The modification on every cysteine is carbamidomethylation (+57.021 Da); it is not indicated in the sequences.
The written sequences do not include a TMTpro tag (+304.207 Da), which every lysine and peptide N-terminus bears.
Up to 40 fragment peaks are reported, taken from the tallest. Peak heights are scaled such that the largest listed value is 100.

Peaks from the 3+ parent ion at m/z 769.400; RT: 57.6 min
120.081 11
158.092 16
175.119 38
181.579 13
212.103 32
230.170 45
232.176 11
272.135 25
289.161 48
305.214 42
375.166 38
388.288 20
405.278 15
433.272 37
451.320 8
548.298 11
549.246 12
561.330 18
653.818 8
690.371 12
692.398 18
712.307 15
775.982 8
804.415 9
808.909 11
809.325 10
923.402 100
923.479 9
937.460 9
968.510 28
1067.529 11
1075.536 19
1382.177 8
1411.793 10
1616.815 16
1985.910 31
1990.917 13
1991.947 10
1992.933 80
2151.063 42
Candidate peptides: {"QQEGGFKPNYMENR": "99%"}
Modified residues: only the fixed ones | Elemental formula: C88[13C]14H158N24[15N]4O30S | Matched intensity: 58% | Backbone bonds with an ion: 9 of 13 | Organism: Mus musculus | Order taken from the database: F6-K7, P8-N9, M11-E12
Fragment ions:
y1 175.119
y2 289.161
y4 549.246
y5 712.307
y7 923.402
y11 1616.815
y11++ 808.909
y13++ 937.460
b1 433.272
b2 561.330
b3 690.371
b5 804.415
b7++ 692.398
y1-NH3 158.092
y2-NH3 272.135
y6-NH3 809.325
a1 405.278
internal PN 212.103
internal PNY 375.166
imm. F 120.081
whole tag 305.214

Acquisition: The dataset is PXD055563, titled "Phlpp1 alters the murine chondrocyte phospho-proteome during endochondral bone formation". Derived from Mus musculus. Recorded for this sample: material: chondrocytes; extract: total protein (unenriched); fraction: 04. The protease here was trypsin. Instrument used: Orbitrap Fusion Lumos.